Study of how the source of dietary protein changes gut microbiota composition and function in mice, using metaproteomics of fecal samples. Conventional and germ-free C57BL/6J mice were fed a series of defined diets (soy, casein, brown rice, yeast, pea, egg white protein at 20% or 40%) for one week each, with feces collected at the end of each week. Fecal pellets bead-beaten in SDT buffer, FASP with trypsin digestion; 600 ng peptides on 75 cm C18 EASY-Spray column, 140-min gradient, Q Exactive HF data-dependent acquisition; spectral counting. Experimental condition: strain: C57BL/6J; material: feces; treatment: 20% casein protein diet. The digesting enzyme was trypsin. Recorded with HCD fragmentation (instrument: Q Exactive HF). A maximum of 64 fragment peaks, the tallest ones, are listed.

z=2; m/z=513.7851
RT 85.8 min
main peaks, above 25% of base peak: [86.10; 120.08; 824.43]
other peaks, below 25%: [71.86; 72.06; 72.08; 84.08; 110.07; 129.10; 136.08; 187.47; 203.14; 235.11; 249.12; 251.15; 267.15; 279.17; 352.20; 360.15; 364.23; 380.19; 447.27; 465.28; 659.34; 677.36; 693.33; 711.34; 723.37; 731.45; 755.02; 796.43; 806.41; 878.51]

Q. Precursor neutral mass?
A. Multiplying (m/z − 1.00728) by 2 gives a neutral mass of 1025.556 Da.

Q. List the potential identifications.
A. IHLTPDFLA
Reliability: confident, 99%

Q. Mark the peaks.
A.
86.10: Imm-L/I
110.07: Imm-H
120.08: Imm-F
203.14: y2
251.15: b2
352.20: internal HLT
360.15: internal PDF
364.23: b3
447.27: b4-H2O
465.28: b4
677.36: b6
796.43: a7
806.41: b7-H2O
824.43: b7

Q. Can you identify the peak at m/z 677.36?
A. The signal at m/z 677.36 is annotated b6: the first 6 residues (IHLTPD), charge 1+.

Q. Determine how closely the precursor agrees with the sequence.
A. Calculated m/z: 513.7846; error: +1.0 ppm.

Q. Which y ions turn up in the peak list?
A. y2.

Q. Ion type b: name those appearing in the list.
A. b2, b3, b4, b6 and b7.